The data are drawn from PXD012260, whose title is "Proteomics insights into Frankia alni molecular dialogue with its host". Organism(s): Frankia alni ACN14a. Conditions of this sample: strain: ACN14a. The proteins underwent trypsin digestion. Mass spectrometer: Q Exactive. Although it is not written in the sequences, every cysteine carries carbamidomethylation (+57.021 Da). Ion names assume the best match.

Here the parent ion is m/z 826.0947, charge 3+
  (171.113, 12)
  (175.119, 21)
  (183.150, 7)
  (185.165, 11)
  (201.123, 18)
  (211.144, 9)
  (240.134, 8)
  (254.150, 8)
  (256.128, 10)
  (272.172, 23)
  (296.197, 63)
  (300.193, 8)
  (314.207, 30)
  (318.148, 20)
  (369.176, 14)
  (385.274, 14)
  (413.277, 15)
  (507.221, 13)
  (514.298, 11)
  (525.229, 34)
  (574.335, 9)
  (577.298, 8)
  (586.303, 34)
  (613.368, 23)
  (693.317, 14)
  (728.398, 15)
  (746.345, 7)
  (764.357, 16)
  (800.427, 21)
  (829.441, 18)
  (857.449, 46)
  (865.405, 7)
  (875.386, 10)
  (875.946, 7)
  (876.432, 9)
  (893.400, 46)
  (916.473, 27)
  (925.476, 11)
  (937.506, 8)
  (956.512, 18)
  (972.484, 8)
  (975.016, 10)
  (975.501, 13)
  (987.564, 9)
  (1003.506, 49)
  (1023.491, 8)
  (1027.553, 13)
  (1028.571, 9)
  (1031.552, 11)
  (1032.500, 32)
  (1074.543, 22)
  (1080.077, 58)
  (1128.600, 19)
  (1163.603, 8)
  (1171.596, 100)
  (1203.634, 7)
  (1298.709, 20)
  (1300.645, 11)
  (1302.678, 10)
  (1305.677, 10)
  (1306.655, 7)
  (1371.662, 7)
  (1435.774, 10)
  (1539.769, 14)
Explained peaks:
175.119,y1 +R
574.335,y6
800.427,y8 +PE
857.449,y9 +G
956.512,y10 +V
1027.553,y11 +A
1128.600,y12 +T
1298.709,y14 +GL
1435.774,y15 +H
875.946,y18 2+ +DAE
925.476,y19 2+ +V
975.016,y20 2+ +V
1031.552,y21 2+ +L
1080.077,y22 2+ +P
171.113,b2 +LG
318.148,b3 +M[Oxidation]
916.473,y19-H2O 2+
254.150,b3-CH4SO
369.176,internal PEAA
Suggested sequence: LGM[Oxidation]PLVVDAEHGLTAVGPEAAVTGR (prob. 90%)
PTMs: oxidation on M3; Molecular formula: C107H178N30O35S; Theoretical neutral mass: 2475.2792 Da; Precursor mass error: -6.8 ppm; Matched intensity: 31%; Backbone bonds with an ion: 15 of 24; Measured neutral mass: 2475.262 Da; Order taken from the database: L1-G2, D8-E10, G12-L13, P18-E19, A20-G24
Probably co-isolated: ISLVPGSGPEPAAEPASSTDVELPR [z=3] - b2 201.123, y2 272.172, b3 314.207, b4 413.277, y4 514.298, y5 613.368, y6 728.398, y7 829.441, b10 937.506, y9 1003.506, y10 1074.543, y11 1171.596, y12 1300.645, b14 1305.677, y15 1539.769